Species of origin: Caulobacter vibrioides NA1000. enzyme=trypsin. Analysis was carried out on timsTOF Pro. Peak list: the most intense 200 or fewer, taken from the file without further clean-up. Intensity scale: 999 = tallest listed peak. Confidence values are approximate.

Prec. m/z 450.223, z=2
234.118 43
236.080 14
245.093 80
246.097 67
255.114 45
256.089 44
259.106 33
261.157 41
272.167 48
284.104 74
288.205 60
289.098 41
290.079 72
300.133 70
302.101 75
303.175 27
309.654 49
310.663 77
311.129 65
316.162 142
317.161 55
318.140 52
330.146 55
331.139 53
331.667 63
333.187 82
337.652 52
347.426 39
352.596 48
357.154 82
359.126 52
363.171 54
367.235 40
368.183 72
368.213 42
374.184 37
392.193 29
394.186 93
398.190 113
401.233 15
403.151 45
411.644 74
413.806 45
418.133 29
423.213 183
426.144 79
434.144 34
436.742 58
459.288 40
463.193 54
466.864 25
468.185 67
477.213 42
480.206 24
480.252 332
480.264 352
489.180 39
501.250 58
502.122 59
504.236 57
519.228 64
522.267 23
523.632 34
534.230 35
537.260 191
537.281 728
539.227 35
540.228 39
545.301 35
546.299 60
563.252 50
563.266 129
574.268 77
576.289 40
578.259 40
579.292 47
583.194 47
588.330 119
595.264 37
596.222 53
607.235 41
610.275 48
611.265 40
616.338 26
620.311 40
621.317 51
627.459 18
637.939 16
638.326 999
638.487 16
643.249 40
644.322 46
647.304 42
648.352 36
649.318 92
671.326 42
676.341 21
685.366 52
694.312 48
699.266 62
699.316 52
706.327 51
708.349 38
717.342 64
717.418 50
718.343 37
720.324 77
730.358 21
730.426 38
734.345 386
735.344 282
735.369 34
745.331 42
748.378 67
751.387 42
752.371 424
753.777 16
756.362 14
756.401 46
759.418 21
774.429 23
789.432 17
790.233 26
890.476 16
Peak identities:
mz,ion
245.093,b2-NH3
310.663,y6-H2O 2+
316.162,y3-NH3
333.187,y3
363.171,b3
480.252,y4
537.281,y5
620.311,y6-H2O
638.326,y6
734.345,y7-H2O
735.344,y7-H2O iso1
752.371,y7
Candidate: FNTGFASR (secure, 99%)
Modifications: none
Molecular formula: C40H58N12O12
Intensity explained: 38%
Bond coverage: 5 of 7
Protein: TIGR02301 family protein (CCNA_03486, A0A0H3CF25)
Location: 82-89
Species: Caulobacter vibrioides
Observed mass: 898.431 Da
Order taken from the database: A6-R8